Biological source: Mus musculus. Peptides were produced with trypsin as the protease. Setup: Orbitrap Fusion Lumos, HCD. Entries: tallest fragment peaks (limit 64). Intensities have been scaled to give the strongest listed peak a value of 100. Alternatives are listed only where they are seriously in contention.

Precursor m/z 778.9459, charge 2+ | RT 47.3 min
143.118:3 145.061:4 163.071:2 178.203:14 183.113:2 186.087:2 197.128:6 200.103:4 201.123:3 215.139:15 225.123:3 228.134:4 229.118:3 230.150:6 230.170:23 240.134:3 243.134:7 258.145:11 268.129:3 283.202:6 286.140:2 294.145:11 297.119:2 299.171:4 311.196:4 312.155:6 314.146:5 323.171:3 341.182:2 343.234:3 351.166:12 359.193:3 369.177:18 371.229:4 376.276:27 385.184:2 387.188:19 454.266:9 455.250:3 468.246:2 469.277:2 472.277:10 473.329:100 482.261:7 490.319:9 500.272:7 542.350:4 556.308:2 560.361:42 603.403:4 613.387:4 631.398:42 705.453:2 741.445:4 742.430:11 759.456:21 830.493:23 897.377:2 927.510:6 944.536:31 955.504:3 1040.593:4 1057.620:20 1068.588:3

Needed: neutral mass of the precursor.
1555.877 Da, i.e. (m/z − 1.00728) × 2.

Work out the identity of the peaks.
y(1) = 376.276; y(2) = 473.329; y(3) = 560.361; y(4) = 631.398; y(5) = 759.456; y(6) = 830.493; y(7) = 944.536; y(8) = 1057.620; b(2) = 243.134; b(4) = 387.188; b(5) = 500.272; y(3)-H2O = 542.350; y(4)-H2O = 613.387; y(5)-H2O = 741.445; y(5)-NH3 = 742.430; y(7)-NH3 = 927.510; y(8)-NH3 = 1040.593; b(2)-H2O = 225.123; b(3)-H2O = 312.155; b(4)-H2O = 369.177; b(5)-H2O = 482.261; a(2) = 215.139; a(4) = 359.193; a(5) = 472.277; SG internal = 145.061; IS-H2O internal = 183.113; NA internal = 186.087; AQ internal = 200.103; IS internal = 201.123; IN internal = 228.134; ISG-H2O internal = 240.134; ISG internal = 258.145; INA internal = 299.171; NAQ internal = 314.146; ISGI internal = 371.229; NAQA internal = 385.184; cleaved tag = 230.170

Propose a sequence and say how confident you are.
EISGIINAQASPK[TMT6plex]
P(correct): 99%
Alternatives: none close